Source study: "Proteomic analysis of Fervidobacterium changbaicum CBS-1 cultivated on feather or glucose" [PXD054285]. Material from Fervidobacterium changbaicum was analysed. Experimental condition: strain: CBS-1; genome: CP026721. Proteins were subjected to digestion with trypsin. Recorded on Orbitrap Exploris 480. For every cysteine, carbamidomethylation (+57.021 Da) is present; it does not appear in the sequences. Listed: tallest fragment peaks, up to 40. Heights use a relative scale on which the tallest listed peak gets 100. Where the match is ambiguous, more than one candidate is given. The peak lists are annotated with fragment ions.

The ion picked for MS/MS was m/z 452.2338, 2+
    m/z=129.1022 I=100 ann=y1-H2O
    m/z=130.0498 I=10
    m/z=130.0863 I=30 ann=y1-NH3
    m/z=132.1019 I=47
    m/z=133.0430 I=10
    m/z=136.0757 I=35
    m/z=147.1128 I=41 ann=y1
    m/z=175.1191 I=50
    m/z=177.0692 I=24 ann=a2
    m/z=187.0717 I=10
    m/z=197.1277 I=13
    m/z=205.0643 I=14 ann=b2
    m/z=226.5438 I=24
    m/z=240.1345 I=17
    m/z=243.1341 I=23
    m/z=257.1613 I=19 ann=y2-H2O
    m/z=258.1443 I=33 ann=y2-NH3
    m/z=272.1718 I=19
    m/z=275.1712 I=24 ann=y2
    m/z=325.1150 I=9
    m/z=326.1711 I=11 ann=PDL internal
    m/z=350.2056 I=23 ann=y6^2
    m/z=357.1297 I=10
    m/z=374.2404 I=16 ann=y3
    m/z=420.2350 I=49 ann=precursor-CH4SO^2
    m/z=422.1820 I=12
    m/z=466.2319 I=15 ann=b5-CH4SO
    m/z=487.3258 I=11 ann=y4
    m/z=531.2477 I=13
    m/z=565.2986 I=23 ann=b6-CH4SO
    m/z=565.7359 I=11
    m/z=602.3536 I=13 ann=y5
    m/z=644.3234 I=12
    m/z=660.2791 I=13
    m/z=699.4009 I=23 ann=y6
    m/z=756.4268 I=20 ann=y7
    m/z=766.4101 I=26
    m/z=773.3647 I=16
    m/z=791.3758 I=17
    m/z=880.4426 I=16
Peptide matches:
#1 M[Oxidation]GPDLVQK - 99%
Modified residues: oxidation on M1
Monoisotopic mass: 902.4532 Da
Precursor error: -0.1 ppm
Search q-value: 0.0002
Species: Fervidobacterium changbaicum
Residues the ladder does not order: none